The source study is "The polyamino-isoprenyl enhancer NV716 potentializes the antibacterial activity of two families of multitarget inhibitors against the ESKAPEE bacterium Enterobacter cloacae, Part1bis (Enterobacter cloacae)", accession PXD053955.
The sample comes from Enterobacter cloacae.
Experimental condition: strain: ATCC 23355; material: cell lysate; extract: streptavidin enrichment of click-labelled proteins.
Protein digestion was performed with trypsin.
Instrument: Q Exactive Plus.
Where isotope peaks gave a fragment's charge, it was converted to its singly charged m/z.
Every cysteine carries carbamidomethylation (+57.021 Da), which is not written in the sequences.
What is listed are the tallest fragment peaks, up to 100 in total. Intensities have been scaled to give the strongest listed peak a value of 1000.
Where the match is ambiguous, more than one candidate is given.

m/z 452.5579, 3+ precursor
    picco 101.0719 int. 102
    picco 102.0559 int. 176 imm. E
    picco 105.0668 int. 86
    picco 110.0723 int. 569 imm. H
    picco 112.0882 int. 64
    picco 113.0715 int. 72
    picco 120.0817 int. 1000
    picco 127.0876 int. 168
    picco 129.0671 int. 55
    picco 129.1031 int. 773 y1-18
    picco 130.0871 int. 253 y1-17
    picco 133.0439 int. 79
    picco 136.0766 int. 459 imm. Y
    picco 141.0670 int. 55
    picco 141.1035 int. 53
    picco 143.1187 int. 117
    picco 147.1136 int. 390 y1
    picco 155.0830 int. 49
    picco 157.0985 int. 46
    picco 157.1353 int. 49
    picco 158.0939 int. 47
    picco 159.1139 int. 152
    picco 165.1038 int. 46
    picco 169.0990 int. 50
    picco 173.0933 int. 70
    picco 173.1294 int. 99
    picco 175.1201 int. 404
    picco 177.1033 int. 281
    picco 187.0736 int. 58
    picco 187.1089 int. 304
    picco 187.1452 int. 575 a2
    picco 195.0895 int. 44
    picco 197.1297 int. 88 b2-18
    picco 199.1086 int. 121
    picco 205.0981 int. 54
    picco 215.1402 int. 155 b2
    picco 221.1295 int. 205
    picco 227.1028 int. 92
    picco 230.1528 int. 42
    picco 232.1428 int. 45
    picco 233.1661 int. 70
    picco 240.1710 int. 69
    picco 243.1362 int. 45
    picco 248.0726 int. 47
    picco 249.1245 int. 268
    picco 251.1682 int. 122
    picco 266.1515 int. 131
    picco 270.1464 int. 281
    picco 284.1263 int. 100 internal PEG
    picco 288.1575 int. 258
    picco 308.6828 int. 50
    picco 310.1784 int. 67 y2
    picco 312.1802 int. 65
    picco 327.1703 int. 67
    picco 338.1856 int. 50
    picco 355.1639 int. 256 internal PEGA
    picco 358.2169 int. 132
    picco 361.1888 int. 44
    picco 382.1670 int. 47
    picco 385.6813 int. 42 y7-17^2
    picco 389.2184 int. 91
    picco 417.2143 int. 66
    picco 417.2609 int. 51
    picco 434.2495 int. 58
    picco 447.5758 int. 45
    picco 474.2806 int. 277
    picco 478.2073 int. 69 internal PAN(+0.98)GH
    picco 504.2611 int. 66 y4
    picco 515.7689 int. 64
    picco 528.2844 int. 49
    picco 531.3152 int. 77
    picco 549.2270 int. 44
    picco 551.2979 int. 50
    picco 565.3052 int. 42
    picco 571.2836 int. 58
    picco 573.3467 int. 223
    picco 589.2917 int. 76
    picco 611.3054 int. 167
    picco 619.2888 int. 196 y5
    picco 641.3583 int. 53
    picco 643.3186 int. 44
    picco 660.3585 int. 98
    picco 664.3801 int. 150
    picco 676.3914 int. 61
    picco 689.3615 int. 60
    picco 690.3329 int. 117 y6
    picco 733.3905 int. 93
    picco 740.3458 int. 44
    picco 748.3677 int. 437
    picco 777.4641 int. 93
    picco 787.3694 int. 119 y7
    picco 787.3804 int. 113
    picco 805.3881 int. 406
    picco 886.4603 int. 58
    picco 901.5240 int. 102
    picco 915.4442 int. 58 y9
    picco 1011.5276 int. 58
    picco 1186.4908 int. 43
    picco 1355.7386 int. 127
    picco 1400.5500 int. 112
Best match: TLPEGAPAN(+0.98)GHYK [98%]
Formula: C60H90N16O20
Monoisotopic mass: 1354.6517 Da
Precursor error: +0.1 ppm
Bond coverage: 8 of 12
Neutral mass: 1354.652 Da